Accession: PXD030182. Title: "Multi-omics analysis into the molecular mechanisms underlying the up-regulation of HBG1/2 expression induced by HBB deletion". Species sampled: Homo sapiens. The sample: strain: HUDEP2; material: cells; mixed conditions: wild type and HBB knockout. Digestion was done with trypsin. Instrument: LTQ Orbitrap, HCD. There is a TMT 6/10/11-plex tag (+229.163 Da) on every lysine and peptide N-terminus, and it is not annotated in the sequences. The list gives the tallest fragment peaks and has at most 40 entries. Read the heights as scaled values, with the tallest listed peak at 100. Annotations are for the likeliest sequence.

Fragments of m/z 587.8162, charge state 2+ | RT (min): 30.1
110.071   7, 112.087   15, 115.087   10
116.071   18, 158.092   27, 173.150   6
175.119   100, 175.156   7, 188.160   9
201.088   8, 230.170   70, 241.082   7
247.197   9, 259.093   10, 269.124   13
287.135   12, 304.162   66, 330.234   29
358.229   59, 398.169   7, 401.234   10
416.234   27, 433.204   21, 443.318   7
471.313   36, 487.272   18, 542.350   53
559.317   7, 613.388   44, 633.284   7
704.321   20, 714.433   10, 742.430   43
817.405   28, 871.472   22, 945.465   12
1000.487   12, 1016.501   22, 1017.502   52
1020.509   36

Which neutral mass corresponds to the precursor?
Subtract 1.00728 from the m/z and multiply the result by 2: 1173.618 Da.

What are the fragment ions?
175.12 -> y1, 304.16 -> y2, 433.20 -> y3, 633.28 -> y5, 704.32 -> y6, 817.41 -> y7, 358.23 -> b1, 471.31 -> b2, 542.35 -> b3, 613.39 -> b4, 742.43 -> b5, 871.47 -> b6, 158.09 -> y1-NH3, 287.14 -> y2-NH3, 330.23 -> a1, 443.32 -> a2, 714.43 -> a5, 201.09 -> internal AE, 241.08 -> internal EE-H2O, 259.09 -> internal EE, 112.09 -> imm(R-NH3), 230.17 -> tag ion

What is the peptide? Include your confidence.
QLAAEEER, secure, 99%

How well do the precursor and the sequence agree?
Theoretical m/z = 587.8169, thus error = -1.2 ppm.

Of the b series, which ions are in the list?
b1, b2, b3, b4, b5 and b6.

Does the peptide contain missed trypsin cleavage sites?
Zero missed sites.

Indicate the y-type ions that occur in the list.
y1, y2, y3, y5, y6 and y7.